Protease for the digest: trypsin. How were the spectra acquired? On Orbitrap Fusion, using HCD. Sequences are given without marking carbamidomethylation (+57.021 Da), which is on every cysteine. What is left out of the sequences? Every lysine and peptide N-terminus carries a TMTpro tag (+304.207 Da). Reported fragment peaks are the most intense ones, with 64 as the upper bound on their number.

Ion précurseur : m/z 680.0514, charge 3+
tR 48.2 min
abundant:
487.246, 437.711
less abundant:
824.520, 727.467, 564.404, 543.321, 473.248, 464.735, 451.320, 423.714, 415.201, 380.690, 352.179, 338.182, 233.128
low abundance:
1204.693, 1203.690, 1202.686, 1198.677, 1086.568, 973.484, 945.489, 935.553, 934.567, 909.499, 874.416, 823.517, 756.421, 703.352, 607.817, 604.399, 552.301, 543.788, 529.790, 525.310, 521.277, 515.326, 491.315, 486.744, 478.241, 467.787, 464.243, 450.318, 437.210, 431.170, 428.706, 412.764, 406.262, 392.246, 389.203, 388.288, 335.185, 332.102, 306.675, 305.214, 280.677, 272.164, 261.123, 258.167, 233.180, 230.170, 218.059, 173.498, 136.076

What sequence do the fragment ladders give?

The uncharged mass of the precursor at m/z 680.0514 (3+) is 2037.132 Da.

y-ion ladder, read starting at the C-terminus, from H2O plus a proton (19.018):
y1 451.320: +432.302 = K(+304.21)
y2 564.404: +113.084 = L/I
y3 727.467: +163.063 = Y
y4 824.520: +97.053 = P
Taking the last y ion from MH+ leaves 1213.62 = a gap, not read here

b series, read from the N-terminus, beginning at a proton (1.007):
b1 406.262: +405.255 = T with the terminal +304.21
b2 543.321: +137.059 = H
b3 703.352: +160.031 = C(+57.02)
b5 874.416: +171.064 = possibly G + N (order not shown)
b6 973.484: +99.068 = V
b7 1086.568: +113.084 = L/I

Joining the ladders at b 1086.568 and y 824.520: 128.06 = Q

Reading, N- to C-terminus: THC<gap 171.064>VLQPYLK (unresolved stretches are given as masses). Read L as L or I.

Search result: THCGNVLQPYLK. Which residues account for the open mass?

171.064 = GN (calculated 171.064)
Its calculated mass is 2037.133 Da, and the precursor gives 2037.132.

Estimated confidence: secure
Annotated peaks:
m/z 136.076: imm. Y
m/z 218.059: internal-CG
m/z 233.128: internal-PY-CO
m/z 261.123: internal-PY
m/z 272.164: b2++
m/z 305.214: cleaved tag
m/z 332.102: internal-CGN
m/z 352.179: b3++
m/z 380.690: b4++
m/z 406.262: b1
m/z 412.764: y4++
m/z 428.706: b5-H2O++
m/z 431.170: internal-CGNV
m/z 437.711: b5++
m/z 451.320: y1
m/z 478.241: b6-H2O++
m/z 487.246: b6++
m/z 515.326: a2
m/z 525.310: b2-H2O
m/z 543.321: b2
m/z 543.788: b7++
m/z 564.404: y2
m/z 607.817: b8++
m/z 703.352: b3
m/z 727.467: y3
m/z 824.520: y4
m/z 874.416: b5
m/z 935.553: y5-NH3
m/z 945.489: a6
m/z 973.484: b6
m/z 1086.568: b7